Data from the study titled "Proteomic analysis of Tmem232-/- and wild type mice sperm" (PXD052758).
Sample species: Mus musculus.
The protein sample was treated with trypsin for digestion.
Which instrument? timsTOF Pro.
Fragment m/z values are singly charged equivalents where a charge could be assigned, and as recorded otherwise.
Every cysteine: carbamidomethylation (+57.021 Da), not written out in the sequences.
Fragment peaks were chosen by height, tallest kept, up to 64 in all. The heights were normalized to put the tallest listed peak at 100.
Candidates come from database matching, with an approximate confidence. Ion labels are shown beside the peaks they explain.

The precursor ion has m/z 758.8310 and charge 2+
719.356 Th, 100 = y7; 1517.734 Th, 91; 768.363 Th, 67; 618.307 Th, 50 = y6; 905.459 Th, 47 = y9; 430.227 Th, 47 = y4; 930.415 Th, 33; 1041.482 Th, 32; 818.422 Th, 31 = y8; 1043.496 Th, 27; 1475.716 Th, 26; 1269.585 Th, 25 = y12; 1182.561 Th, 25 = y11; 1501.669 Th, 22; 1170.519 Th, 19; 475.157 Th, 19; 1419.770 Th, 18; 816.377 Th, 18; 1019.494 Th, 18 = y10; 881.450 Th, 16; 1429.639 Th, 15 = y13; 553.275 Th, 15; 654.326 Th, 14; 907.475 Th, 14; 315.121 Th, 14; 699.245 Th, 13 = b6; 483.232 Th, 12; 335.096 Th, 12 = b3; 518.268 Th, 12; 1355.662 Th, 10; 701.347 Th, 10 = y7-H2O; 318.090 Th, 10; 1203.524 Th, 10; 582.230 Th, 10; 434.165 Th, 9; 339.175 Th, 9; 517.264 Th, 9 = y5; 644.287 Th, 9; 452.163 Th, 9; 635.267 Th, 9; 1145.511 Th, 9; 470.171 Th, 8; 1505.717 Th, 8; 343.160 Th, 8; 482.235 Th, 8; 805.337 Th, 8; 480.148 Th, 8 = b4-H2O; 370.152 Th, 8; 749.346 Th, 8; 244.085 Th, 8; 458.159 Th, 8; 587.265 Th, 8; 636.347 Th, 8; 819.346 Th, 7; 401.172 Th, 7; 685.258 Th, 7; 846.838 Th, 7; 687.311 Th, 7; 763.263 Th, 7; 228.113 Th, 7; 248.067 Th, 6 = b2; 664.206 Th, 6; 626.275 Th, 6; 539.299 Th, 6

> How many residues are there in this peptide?
Number of residues: 14.

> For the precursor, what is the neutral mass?
M = (m/z − 1.00728) × 2 = 1515.647 Da.

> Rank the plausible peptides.
1. SCSYNSVTTSPDAK (99%)

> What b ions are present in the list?
b2, b3 and b6.

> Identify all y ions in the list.
y4, y5, y6, y7, y8, y9, y10, y11, y12 and y13.